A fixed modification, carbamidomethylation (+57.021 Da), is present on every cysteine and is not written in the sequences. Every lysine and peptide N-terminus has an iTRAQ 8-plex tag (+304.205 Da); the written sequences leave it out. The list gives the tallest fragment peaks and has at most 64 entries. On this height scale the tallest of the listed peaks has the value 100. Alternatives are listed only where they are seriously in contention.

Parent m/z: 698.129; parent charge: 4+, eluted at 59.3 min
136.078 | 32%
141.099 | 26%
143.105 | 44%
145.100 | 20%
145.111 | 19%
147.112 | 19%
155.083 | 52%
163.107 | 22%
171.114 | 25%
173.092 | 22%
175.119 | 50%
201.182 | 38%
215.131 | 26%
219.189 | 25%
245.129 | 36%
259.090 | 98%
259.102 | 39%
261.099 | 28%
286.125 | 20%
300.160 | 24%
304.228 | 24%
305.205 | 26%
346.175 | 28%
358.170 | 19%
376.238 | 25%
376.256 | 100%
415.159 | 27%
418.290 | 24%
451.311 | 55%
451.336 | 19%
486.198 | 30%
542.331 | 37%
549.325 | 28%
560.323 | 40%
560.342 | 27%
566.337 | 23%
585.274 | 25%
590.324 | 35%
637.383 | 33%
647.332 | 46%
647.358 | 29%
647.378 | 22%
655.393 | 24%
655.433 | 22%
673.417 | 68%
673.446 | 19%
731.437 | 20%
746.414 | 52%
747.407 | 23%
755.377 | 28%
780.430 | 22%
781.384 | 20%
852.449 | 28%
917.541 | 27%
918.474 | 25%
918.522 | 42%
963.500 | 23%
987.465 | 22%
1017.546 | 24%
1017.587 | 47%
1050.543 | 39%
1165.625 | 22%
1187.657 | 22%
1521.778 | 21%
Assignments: 175.119 y1+ +R, 590.324 y6+, 647.358 y7+ +G, 746.414 y8+ +V, 1017.587 y11+ +VTA, 1187.657 y13+ +GI, 376.256 b1+ +A, 560.342 b3+ +PS, 673.417 b4+ +L, 917.541 b6+ +PF, 215.131 y4-NH3++, 1050.543 y22-NH3++, 542.331 b3-H2O+, 346.175 internal PFT, 486.198 internal PGMEA, 585.274 internal PGMEAV
Candidate sequences:
* APSLPFTPGMEAVGIVTAVGSGLTGR 90%
PTMs: only the fixed ones | Molecular formula: C117[13C]7H205N32[15N]O37S | Bond coverage: 10 of 25 | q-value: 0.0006 | Protein's organism: Arachis hypogaea | Order not shown by the fragments: P2-S3, P5-F6, T7-V13, G14-I15, V16-A18, S21-G25

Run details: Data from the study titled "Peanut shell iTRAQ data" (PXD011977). The material is from Arachis hypogaea. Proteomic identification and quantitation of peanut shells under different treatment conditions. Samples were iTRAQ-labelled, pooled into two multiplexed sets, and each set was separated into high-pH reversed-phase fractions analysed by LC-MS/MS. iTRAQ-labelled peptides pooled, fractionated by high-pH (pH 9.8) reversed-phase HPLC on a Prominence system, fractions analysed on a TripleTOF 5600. Enzymatic digestion was performed using trypsin. MS/MS acquired on TripleTOF 5600.